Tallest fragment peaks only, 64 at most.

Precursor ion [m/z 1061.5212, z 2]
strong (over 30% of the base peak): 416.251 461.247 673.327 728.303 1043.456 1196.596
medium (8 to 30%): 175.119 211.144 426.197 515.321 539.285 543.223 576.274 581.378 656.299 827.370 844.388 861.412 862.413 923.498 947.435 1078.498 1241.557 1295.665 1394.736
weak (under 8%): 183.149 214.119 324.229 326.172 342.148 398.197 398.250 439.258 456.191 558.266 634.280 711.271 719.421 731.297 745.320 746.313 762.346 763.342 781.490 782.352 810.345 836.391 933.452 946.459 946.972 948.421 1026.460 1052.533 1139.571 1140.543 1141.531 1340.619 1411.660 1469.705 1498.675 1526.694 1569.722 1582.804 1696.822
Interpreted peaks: 416.251 = y4, 515.321 = y5 +V, 923.498 = y9, 1052.533 = y10 +E, 1139.571 = y11 +S, 1196.596 = y12 +G, 1295.665 = y13 +V, 1394.736 = y14 +V, 342.148 = b3 +C[+39.9949]VV, 456.191 = b4 +N, 543.223 = b5 +S, 728.303 = b7 +NA, 827.370 = b8 +V, 711.271 = b7-NH3, 810.345 = b8-NH3
Assignment: C[+39.9949]VVNSNAVVGSEGFGFVPTAK
Match confidence: 70%

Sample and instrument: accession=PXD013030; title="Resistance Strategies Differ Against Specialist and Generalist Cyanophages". Experimental condition: organism: Synechococcus; treatment: cyanophage infection. Proteins were subjected to digestion with trypsin. Setup: Q Exactive, HCD.